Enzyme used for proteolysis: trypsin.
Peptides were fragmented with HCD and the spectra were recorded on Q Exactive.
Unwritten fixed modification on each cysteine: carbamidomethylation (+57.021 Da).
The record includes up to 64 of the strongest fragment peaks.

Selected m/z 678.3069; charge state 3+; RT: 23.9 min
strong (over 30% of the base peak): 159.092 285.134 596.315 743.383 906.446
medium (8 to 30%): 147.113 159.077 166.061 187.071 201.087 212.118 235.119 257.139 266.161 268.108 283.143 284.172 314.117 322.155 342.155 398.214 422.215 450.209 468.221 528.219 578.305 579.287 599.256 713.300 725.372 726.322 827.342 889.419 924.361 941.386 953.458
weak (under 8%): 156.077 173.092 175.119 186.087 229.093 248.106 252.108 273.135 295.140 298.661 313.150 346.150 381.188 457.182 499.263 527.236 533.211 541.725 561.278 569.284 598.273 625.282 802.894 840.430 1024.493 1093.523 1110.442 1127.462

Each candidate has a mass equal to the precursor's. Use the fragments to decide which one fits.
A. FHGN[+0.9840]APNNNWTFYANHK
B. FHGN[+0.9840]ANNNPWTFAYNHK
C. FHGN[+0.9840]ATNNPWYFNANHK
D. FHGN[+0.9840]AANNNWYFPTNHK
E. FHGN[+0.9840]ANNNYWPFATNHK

FHGN[+0.9840]AANNNWYFPTNHK, choice D. Tally of matched b and y ions: 9 for A, 9 for B, 8 for C, 18 for D and 9 for E.

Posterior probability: 90%
Alternatives: FHGNAAN[+0.9840]NNWYFPTNHK (confidence 5%)
Interpreted peaks for the first candidate: 159.092 imm W | 596.315 y5 | 285.134 b2 | 743.383 y6 | 906.446 y7 | 284.172 y2 | 941.386 b9 | 257.139 a2 | 579.287 y5-NH3 | 266.161 y2-H2O | 578.305 y5-H2O | 599.256 b6 | 147.113 y1 | 827.342 b8 | 450.209 internal PTNH | 528.219 b5 | 398.214 y3 | 713.300 b7 | 924.361 b9-NH3 | 342.155 b3 | 159.077 internal N[+0.9840]A-CO | 725.372 y6-H2O | 187.071 internal N[+0.9840]A | 889.419 y7-NH3 | 1127.462 b10 | 499.263 y4 | 298.661 y5^2 | 229.093 b4^2 | 313.150 internal PTN | 252.108 internal NH | 381.188 y3-NH3 | 457.182 b4 | 186.087 internal AN | 1110.442 b10-NH3 | 295.140 internal PTN-H2O